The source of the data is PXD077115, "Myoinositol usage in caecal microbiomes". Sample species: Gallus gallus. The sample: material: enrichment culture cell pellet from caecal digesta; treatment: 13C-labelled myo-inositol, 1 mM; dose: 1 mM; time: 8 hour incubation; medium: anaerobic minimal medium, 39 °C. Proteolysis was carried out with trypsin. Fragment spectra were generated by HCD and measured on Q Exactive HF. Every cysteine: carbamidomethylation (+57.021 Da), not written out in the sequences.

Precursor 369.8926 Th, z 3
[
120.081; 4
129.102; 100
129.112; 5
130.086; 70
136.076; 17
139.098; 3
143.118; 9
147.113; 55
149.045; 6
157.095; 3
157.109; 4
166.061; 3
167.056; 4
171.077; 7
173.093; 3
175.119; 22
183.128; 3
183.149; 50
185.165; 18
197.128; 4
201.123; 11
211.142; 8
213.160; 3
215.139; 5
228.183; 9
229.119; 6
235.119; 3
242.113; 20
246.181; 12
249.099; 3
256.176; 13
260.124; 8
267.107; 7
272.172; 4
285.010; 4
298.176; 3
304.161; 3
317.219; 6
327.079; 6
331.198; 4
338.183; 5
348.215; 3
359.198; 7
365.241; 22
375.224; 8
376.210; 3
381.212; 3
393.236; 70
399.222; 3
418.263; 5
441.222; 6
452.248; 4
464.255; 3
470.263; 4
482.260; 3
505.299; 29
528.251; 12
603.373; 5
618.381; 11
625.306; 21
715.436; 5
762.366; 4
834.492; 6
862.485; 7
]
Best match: RVHPISTAVK
Estimated confidence: almost certain
Modifications: none; Calculated monoisotopic mass: 1106.6560 Da; Precursor error: -0.1 ppm; Matched intensity: 72%; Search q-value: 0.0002; Protein match: L-lactate dehydrogenase A chain (LDHA, P00340); Protein positions: 269-278; Protein's organism: Gallus gallus; Residues the ladder does not order: R1-V2
Identified fragments:
| m/z | ion |
|---|---|
| 129.102 | y(1)-H2O |
| 130.086 | y(1)-NH3 |
| 393.236 | b(3) |
| 147.113 | y(1) |
| 183.149 | int(PI-CO) |
| 505.299 | y(5) |
| 365.241 | a(3) |
| 242.113 | int(STA-H2O) |
| 256.176 | b(2) |
| 246.181 | y(2) |
| 201.123 | y(4)-NH3++ |
| 618.381 | y(6) |
| 228.183 | a(2) |
| 375.224 | b(3)-H2O |
| 211.142 | int(PI) |
| 260.124 | int(STA) |
| 862.485 | b(8) |
| 317.219 | y(3) |
| 834.492 | a(8) |
| 603.373 | b(5) |
| 715.436 | y(7) |
| 129.112 | a(1) |
| 418.263 | y(4) |
| 120.081 | b(2)-NH3++ |
| 470.263 | int(PISTA) |
| 298.176 | int(PIS) |
| 376.210 | b(3)-NH3 |
| 173.093 | int(TA) |
| 235.119 | int(HP) |
| 399.222 | int(PIST) |